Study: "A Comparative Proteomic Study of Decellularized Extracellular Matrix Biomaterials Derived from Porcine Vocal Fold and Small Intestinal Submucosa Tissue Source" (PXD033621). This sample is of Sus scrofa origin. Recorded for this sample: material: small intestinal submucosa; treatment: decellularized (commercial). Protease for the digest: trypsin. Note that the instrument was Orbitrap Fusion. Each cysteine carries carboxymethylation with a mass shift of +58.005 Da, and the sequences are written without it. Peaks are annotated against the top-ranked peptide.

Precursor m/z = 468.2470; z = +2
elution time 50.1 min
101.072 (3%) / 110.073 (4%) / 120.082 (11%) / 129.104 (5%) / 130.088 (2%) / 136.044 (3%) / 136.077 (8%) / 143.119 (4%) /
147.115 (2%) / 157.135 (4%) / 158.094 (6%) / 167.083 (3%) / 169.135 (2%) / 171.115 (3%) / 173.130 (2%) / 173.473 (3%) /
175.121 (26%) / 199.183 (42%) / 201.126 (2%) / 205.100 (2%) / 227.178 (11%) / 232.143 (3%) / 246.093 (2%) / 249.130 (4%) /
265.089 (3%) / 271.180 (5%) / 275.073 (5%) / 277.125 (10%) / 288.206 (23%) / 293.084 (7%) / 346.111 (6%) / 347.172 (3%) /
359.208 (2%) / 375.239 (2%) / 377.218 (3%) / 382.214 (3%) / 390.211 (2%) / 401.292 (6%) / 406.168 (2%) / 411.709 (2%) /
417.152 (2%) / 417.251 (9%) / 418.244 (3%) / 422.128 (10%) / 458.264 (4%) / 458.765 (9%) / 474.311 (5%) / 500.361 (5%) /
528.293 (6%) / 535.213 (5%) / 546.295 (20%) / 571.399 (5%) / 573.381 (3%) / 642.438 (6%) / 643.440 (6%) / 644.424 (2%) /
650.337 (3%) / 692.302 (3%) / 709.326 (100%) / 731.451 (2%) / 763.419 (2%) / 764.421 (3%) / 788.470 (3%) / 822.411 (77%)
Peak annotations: 158.094 y1-NH3; 175.121 y1; 199.183 a2; 227.178 b2; 249.130 int. LM(+31.99)-CO; 265.089 int. M(+31.99)E-CO; 271.180 y2-NH3; 275.073 int. M(+31.99)E-H2O; 277.125 int. LM(+31.99); 288.206 y2; 293.084 int. M(+31.99)E; 390.211 b3; 406.168 int. LM(+31.99)E; 411.709 y6++; 417.251 y3; 422.128 int. M(+31.99)EE; 535.213 int. LM(+31.99)EE; 546.295 y4; 692.302 y5-NH3; 709.326 y5; 822.411 y6
Peptide candidates:
1. ILM(+31.99)EELR	likely
Measured neutral mass: 934.479 Da